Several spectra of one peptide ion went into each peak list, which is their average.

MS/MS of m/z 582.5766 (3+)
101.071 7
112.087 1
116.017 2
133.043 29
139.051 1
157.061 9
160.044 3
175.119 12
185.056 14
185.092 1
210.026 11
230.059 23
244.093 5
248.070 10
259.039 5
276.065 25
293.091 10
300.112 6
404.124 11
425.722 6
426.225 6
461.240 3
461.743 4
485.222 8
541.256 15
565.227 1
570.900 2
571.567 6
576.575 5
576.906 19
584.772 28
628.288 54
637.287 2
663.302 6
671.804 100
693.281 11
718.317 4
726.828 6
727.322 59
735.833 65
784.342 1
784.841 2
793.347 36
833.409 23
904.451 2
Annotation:
y11++ 671.804
y12++ 735.833
y12-NH3++ 727.322
y10++ 628.288
y13++ 793.347
a1+ 133.043
y9++ 584.772
b2+ 276.065
y6-NH3+ 833.409
parent-NH3+++ 576.906
y8++ 541.256
y1+ 175.119
b3+ 404.124
a2+ 248.070
imm Q 101.071
y6++ isotope 426.225
y6++ 425.722
y12-H2O++ 726.828
parent-H2O+++ 576.575
int(DQ) 244.093
y7++ isotope 461.743
y7++ 461.240
y7-NH3+ 904.451
y4-NH3+ 637.287
y13-NH3++ 784.841
y13-H2O++ 784.342
imm R-NH3 112.087
Plausible peptides:
* C[+57.0215]DQSSSC[+57.0215]APVYC[+57.0215]RR, probability 99%
Mods: carbamidomethylation on C1, carbamidomethylation on C7 and carbamidomethylation on C12
Calculated mass: 1744.7080 Da
Intensity explained: 81%
Backbone bonds with an ion: 9 of 13
Organism: Homo sapiens

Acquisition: The sample analysed here came from Homo sapiens. These are HCD spectra.